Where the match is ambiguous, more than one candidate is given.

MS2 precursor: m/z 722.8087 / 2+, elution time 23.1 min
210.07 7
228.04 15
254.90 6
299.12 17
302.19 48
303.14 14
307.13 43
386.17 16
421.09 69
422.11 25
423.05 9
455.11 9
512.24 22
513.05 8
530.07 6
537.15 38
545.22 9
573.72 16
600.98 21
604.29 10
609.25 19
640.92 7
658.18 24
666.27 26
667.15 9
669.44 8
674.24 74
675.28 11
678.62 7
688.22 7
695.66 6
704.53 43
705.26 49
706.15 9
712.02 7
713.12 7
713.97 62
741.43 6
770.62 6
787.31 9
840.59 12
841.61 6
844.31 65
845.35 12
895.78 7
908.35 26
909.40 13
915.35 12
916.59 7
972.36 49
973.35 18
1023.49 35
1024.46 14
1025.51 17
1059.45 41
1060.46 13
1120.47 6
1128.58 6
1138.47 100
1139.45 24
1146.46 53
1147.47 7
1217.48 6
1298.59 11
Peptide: (ac)-ANASSGAGIHDDC(cam)K
Reliability: firm, 99%
Alternative assignments: none
Mods: acetylation on the N-terminus and carbamidomethylation on C13; Molecular formula: C56H89N19O24S; Bond coverage: 13 of 13; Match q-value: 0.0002; Observed mass: 1443.603 Da; Residues the ladder does not order: none
Fragment ions: 1138.47 is b12 | 674.24 is y5 | 844.31 is y7 | 713.97 is precursor-H2O^2+ | 1146.46 is y11 | 972.36 is y9 | 307.13 is y2 | 1059.45 is y10 | 537.15 is y4 | 1023.49 is b11 | 666.27 is y13^2+ | 908.35 is b10 | 422.11 is y3 | 658.18 is b8 | 1139.45 is b12 iso1 | 512.24 is b6-H2O or b11^2+ | 609.25 is y12^2+ | 973.35 is y9 iso1 | 299.12 is b3 | 573.72 is y11^2+ | 386.17 is b4 | 228.04 is b2 | 1024.46 is b11 iso1 | 909.40 is b10 iso1 | 1060.46 is y10 iso1 | 845.35 is y7 iso1 | 915.35 is y8 | 675.28 is y5 iso1 | 1298.59 is b13 | 787.31 is y6 | 455.11 is b5-H2O | 423.05 is y3 iso1 | 210.07 is b2-H2O | 1147.47 is y11 iso1 | 1217.48 is y12 | 1128.58 is y11-H2O | 1120.47 is b12-H2O

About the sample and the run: Digestion was done with trypsin. The experiment used CID for fragmentation. Fragments were measured at unit resolution, so match them within 0.5 m/z.